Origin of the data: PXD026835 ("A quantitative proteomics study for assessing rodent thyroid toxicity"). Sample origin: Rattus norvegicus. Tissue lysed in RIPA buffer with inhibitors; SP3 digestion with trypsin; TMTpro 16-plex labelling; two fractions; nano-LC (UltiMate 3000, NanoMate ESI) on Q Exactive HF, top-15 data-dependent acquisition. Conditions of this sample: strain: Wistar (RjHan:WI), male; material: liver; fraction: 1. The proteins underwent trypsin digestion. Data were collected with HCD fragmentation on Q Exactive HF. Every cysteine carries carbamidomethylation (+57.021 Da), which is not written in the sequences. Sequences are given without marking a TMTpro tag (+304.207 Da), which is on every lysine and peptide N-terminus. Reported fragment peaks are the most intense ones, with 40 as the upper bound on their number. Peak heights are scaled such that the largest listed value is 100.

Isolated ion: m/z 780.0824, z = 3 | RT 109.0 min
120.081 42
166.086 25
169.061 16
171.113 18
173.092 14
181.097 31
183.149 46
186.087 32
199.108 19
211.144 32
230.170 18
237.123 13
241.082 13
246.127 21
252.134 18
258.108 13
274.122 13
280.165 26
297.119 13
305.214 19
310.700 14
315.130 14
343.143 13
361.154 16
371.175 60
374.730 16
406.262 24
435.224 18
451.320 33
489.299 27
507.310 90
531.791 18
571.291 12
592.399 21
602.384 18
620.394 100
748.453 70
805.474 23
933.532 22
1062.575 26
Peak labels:
y1: 166.086
y2: 237.123
y4: 435.224
b1: 406.262
b2: 507.310
b3: 620.394
b4: 748.453
b5: 805.474
b6: 933.532
b7: 1062.575
b2-H2O: 489.299
b3-H2O: 602.384
a3: 592.399
int PT-CO: 171.113
int TA: 173.092
int PT-H2O: 181.097
int PI-CO: 183.149
int QG: 186.087
int PT: 199.108
int PI: 211.144
int IC-CO: 246.127
int QE: 258.108
int IC: 274.122
int GQE-H2O: 297.119
int GQE: 315.130
int CIS-H2O: 343.143
int CIS: 361.154
int PIC: 371.175
int PICIS: 571.291
Imm-F: 120.081
whole tag: 305.214
Potential peptides:
1. TTIQGQEISAPICISPTAF (confidence 0.99)
PTMs: only the fixed ones; Elemental formula: C97[13C]7H169N23[15N]2O33S; Precursor mass error: +1.8 ppm; Intensity explained: 84%; Cleavages seen: 10 of 18; Protein's organism: Rattus norvegicus; Neutral mass: 2337.225 Da